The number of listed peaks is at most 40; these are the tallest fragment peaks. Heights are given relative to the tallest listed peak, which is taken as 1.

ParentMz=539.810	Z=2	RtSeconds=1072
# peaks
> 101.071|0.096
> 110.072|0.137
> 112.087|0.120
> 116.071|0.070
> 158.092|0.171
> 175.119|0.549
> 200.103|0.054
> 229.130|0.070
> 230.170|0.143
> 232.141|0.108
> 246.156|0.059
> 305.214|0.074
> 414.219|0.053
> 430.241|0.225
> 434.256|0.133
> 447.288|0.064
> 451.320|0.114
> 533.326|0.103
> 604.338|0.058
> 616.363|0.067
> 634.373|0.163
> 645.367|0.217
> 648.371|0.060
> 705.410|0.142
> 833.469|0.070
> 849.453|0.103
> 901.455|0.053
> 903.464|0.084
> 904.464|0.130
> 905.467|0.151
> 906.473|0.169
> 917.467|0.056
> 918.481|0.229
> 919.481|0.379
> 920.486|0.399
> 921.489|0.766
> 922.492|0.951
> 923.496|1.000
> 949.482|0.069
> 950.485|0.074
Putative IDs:
- [+304.2071]-EVTAQAR (confidence 0.99)
Modified residues: a TMTpro tag on the N-terminus
Calculated monoisotopic mass: 1077.6103 Da
Cleavages seen: 6 of 6
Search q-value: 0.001
Neutral mass: 1077.605 Da
Annotated peaks:
  101.071 Imm-Q
  112.087 Imm-R-NH3
  158.092 y1-NH3+
  175.119 y1+
  229.130 y2-NH3+
  246.156 y2+
  305.214 intact tag
  434.256 b1+
  533.326 b2+
  616.363 b3-H2O+
  634.373 b3+
  645.367 y6+
  705.410 b4+
  833.469 b5+

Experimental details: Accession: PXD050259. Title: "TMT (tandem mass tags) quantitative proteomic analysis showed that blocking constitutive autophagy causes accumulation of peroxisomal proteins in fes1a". The analysed material came from Arabidopsis thaliana. Sample details: material: seedlings; medium: MS solid medium. Digest: trypsin. Peptides were fragmented with HCD and the spectra were recorded on Q Exactive HF.